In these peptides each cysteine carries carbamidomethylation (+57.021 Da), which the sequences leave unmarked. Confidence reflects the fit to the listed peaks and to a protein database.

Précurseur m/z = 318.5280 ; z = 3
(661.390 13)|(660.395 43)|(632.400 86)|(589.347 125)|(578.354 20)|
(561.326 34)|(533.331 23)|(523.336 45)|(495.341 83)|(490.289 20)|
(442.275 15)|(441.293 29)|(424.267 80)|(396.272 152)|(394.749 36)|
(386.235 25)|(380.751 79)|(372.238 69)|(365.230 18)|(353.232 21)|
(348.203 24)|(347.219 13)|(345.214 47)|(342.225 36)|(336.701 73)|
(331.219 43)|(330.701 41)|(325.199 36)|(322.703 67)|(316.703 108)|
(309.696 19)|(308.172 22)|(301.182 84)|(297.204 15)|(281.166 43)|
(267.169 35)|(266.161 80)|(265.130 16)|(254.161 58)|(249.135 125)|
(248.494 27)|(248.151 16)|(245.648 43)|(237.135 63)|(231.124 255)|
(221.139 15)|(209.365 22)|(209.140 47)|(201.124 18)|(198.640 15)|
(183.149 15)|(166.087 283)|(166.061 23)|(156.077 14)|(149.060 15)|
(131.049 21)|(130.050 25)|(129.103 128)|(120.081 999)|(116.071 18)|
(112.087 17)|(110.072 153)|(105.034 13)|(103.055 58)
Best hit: KHVPRAVF, confident, 99%
Calculated monoisotopic mass: 952.5607 Da
Intensity explained: 57%
Bond coverage: 5 of 7
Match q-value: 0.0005
Marked peaks:
- 120.081: imm F
- 166.087: y_1
- 110.072: imm H
- 589.347: y_5
- 249.135: b_2-17
- 301.182: b_5-17(2+)
- 266.161: b_2
- 424.267: VPRA internal
- 336.701: b_6-17(2+)
- 237.135: HV internal
- 254.161: PR internal
- 345.214: b_6(2+)
- 209.140: HV-28 internal
- 325.199: PRA internal
- 394.749: b_7(2+)
- 386.235: b_7-17(2+)
- 348.203: b_3-17
- 353.232: VPR internal
- 490.289: HVPR internal
- 309.696: b_5(2+)
- 365.230: b_3
- 112.087: imm R-17
- 248.151: b_2-18
- 347.219: b_3-18

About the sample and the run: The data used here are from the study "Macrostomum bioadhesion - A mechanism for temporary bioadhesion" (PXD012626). Organism: Macrostomum lignano. Recorded for this sample: strain: DV1; material: tail tissue; extract: deglycosylated. Proteolysis: Lys-N. MS2 spectra: HCD, acquired on Q Exactive.